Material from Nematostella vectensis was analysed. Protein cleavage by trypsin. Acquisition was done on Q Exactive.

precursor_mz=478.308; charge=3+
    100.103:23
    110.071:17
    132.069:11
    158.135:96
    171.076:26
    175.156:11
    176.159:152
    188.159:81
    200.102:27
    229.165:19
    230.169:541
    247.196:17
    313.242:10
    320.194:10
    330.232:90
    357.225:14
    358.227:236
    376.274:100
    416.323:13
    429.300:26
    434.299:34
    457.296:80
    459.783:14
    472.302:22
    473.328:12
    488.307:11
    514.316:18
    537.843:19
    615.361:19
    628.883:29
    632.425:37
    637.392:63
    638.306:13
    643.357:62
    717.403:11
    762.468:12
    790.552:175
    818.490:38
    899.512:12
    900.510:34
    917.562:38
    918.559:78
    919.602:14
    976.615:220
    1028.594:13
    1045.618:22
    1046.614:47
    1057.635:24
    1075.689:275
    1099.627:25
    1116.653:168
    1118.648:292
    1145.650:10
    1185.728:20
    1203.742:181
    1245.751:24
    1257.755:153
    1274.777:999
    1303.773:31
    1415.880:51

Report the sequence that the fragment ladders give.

Given a precursor m/z of 478.308 and a charge of 3+, the neutral mass equals 1431.902 Da.

y series | from C-terminus | start H2O + H+ (19.018):
y1 376.274: +357.256 = K(+229.16)
y3 790.552: +414.278 = a gap that fits G + K(+229.16) (order open)
y4 919.602: +129.050 = E
y5 976.615: +57.013 = G
y6 1075.689: +99.074 = V
What remains between the final y ion and the whole peptide (MH+)? 357.22 = Q with the terminal +229.16

b series (read from the N-terminus; start 1.007, a proton):
b1 358.227: +357.220 = Q with the terminal +229.16
b2 457.296: +99.069 = V
b3 514.316: +57.020 = G
b4 643.357: +129.041 = E
b6 1057.635: +414.278 = a gap that fits G + K(+229.16) (order open)
From: last b ion; to: whole peptide (MH+ - H2O); difference: 357.26 = K(+229.16)

Reading, N- to C-terminus: (tmt)-QVGE<414.278>K(tmt) (unresolved stretches are given as masses).

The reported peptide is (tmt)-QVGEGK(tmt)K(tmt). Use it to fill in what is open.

Gap 414.278 -> GK(tmt) (414.279)
Total: 1431.902 Da calculated, 1431.902 Da from the precursor.

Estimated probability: 0.98
Annotated peaks:
mz,ion
230.169,cleaved tag
330.232,a(1)
358.227,b(1)
376.274,y(1)
429.300,a(2)
457.296,b(2)
472.302,p-H2O^3
514.316,b(3)
615.361,a(4)
643.357,b(4)
790.552,y(3)
919.602,y(4)
976.615,y(5)
1057.635,b(6)
1075.689,y(6)